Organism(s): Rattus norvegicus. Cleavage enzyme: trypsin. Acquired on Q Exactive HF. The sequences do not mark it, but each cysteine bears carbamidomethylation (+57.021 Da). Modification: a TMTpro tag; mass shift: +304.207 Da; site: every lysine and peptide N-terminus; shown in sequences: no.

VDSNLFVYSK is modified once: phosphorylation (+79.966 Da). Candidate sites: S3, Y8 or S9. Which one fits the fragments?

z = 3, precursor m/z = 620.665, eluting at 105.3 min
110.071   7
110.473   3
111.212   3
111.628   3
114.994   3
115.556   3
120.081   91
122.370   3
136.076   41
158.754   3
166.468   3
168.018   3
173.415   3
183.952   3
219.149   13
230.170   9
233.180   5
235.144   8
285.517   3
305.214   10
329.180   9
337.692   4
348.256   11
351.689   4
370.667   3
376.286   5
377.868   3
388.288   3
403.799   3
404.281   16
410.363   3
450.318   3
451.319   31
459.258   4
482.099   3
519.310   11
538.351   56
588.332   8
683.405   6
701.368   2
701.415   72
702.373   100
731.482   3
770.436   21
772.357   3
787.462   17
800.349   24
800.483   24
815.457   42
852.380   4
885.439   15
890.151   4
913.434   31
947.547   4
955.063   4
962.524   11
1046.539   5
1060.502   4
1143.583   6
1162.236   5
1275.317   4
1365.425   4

Modification at S3 explains y3+ at 701.415, b4+ at 800.349 and b5+ at 913.434; modification at Y8 does not. y2+ at 538.351, y3+ at 701.415 and b5+ at 913.434 will fit S3 but will not fit S9. VDS[+79.9663]NLFVYSK, modified at S3.

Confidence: 99%
Explained peaks: imm. F (120.081) | imm. Y (136.076) | whole tag (305.214) | a1+ (376.286) | b1+ (404.281) | y1+ (451.319) | b2+ (519.310) | y2+ (538.351) | b3-H3PO4+ (588.332) | y3-H2O+ (683.405) | y3+ (701.415) | b4-H3PO4+ (702.373) | a4+ (772.357) | b4+ (800.349) | y4+ (800.483) | b5-H3PO4+ (815.457) | a5+ (885.439) | b5+ (913.434) | y5+ (947.547) | b6-H3PO4+ (962.524) | b6+ (1060.502)